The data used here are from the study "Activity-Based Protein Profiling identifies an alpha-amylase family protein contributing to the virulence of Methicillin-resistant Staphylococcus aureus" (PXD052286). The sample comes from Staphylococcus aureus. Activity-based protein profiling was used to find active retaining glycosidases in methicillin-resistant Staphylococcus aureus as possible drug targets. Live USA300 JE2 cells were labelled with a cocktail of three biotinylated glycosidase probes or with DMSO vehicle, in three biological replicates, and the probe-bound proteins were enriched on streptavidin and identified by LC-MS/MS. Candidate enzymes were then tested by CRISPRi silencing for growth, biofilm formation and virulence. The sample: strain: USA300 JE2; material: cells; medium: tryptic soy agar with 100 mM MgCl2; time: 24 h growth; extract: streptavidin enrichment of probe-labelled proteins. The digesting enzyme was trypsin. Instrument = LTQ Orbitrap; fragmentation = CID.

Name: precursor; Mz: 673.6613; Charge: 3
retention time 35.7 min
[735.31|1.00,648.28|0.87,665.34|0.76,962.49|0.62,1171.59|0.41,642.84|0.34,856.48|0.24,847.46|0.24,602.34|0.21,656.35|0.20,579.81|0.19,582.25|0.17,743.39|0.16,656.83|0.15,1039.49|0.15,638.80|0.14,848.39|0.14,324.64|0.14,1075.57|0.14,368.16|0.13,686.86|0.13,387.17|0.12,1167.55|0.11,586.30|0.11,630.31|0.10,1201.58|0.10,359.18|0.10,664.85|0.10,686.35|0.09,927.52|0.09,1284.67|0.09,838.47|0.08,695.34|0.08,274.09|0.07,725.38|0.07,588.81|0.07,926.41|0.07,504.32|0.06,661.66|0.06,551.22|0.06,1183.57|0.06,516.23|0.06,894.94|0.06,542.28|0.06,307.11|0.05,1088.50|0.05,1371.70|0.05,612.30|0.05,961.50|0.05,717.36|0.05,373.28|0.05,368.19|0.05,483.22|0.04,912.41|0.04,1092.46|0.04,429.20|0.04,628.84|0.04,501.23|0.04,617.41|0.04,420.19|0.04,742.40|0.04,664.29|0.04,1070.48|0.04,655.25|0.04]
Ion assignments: y4 = 551.22 | y5 = 648.28 | y5++ = 324.64 | y6 = 735.31 | y6++ = 368.16 | y7 = 848.39 | y9 = 1092.46 | y10++ = 582.25 | y11++ = 638.80 | y12++ = 695.34 | y16++ = 894.94 | b6 = 630.31 | b7 = 743.39 | b8 = 856.48 | b9 = 927.52 | b11 = 1171.59 | b12 = 1284.67 | b13 = 1371.70 | b6-H2O = 612.30 | b7-H2O = 725.38 | b8-H2O = 838.47 | int(LADE) = 429.20
Call: TETGQILLADEISPDTC(cam)R, 0.99
Modified residues: carbamidomethylation on C17
Elemental formula: C83H139N23O33S
Theoretical neutral mass: 2017.9626 Da
Explained intensity: 45%
Backbone bonds with an ion: 9 of 17
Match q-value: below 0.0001
Source protein: Phosphoribosylaminoimidazole-succinocarboxamide synthase (purC, P65891)
Position in protein: 180-197
Protein's organism: Staphylococcus aureus
Measured neutral mass: 2017.962 Da